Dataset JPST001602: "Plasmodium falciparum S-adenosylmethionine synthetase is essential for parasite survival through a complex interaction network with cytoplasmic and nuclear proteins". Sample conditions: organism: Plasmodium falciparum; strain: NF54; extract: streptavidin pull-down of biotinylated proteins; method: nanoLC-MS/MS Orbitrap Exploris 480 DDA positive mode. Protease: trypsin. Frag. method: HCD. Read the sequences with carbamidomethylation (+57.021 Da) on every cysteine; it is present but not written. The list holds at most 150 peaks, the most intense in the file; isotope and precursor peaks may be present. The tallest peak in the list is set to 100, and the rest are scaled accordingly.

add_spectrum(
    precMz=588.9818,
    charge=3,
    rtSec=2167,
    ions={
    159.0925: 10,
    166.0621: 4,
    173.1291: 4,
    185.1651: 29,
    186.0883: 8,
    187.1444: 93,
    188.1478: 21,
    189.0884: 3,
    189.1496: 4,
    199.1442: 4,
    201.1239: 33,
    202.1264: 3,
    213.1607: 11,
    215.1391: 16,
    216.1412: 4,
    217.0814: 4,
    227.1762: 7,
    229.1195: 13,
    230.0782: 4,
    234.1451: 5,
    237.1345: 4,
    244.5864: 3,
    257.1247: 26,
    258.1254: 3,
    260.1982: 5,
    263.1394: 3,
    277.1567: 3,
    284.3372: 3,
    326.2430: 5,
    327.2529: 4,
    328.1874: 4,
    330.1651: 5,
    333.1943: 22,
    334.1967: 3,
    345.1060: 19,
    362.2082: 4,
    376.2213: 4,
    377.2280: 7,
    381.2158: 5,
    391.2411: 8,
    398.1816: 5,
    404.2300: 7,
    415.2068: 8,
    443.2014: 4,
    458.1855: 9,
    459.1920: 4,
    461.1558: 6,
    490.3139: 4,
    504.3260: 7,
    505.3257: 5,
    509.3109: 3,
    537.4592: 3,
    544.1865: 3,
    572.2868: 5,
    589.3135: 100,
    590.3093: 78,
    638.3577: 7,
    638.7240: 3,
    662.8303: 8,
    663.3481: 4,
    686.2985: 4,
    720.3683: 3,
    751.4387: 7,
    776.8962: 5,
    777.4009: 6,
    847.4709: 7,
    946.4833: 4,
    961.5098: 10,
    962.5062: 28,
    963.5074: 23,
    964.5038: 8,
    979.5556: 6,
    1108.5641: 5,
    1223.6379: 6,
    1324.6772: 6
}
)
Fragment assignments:
234.1451  y2 +SK
381.2158  y3 +F
509.3109  y4 +K
638.3577  y5 +E
751.4387  y6 +L
376.2213  y6++
979.5556  y8 +DI
1223.6379  y10 +DE
1324.6772  y11 +T
662.8303  y11++
776.8962  y13++ +DI
213.1607  b2 +VL
328.1874  b3 +D
962.5062  y8-NH3
185.1651  a2
330.1651  int(DIT)
461.1558  int(TDED)
777.4009  y13++ iso1
963.5074  y8-NH3 iso1
964.5038  y8-NH3 iso2
First choice: VLDITDEDILEKFSK
Match probability: 99%
PTMs: none; Elemental formula: C79H129N17O28; Monoisotopic mass: 1763.9193 Da; Precursor error: +2.4 ppm; Matched intensity: 22%; Cleavages seen: 10 of 14; Neutral mass: 1763.924 Da; Order not shown by the fragments: V1-L2, D6-E7, D8-I9, S14-K15